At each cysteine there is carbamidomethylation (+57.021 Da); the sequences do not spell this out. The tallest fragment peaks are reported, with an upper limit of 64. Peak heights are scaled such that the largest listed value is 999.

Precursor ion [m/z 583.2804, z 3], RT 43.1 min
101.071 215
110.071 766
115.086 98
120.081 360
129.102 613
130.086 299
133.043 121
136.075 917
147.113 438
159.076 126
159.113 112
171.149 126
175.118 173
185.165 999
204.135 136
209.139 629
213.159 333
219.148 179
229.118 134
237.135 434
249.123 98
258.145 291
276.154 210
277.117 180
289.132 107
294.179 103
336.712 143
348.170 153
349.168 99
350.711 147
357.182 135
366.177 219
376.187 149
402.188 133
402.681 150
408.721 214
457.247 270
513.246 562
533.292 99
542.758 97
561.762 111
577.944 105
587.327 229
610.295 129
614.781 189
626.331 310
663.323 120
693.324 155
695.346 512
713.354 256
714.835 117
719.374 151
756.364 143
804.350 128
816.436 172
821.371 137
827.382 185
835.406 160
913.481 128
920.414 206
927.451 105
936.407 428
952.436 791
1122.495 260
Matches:
- HVEFISVDQCKEEK (confidence 99%)
Mods: only the fixed ones; Calculated monoisotopic mass: 1746.8247 Da; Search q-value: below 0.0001; Residues the ladder does not order: H1-V2, K11-E12
Peak assignments: 147.113 is y1 +K | 276.154 is y2 +E | 533.292 is y4 +KE | 693.324 is y5 +C | 821.371 is y6 +Q | 936.407 is y7 +D | 1122.495 is y9 +SV | 561.762 is y9^2 | 756.364 is y12^2 +EFI | 237.135 is b2 +HV | 366.177 is b3 +E | 513.246 is b4 +F | 626.331 is b5 +I | 713.354 is b6 +S | 357.182 is b6^2 | 927.451 is b8 +VD | 129.102 is y1-H2O | 130.086 is y1-NH3 | 258.145 is y2-H2O | 804.350 is y6-NH3 | 402.188 is y6-H2O^2 | 402.681 is y6-NH3^2 | 348.170 is b3-H2O | 695.346 is b6-H2O | 663.323 is b11-H2O^2 | 209.139 is a2 | 229.118 is internal-VE | 249.123 is internal-EF-CO | 277.117 is internal-EF | 289.132 is internal-CK | 376.187 is internal-VEF | 101.071 is imm(Q) | 110.071 is imm(H) | 120.081 is imm(F) | 133.043 is imm(C(cam))

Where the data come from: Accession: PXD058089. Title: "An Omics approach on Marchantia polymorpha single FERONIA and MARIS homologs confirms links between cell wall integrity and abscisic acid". Biological source: Marchantia polymorpha. Recorded for this sample: run type: fraction series; material: thallus with rhizoids; pooled conditions: Tak-1, Tak-2, Mpfer-1, Mpmri-1; extract: strong cation exchange fractionation; fraction: SCX fraction 8. The protein sample was treated with trypsin for digestion. The spectra come from Q Exactive Plus, and fragmentation was by HCD.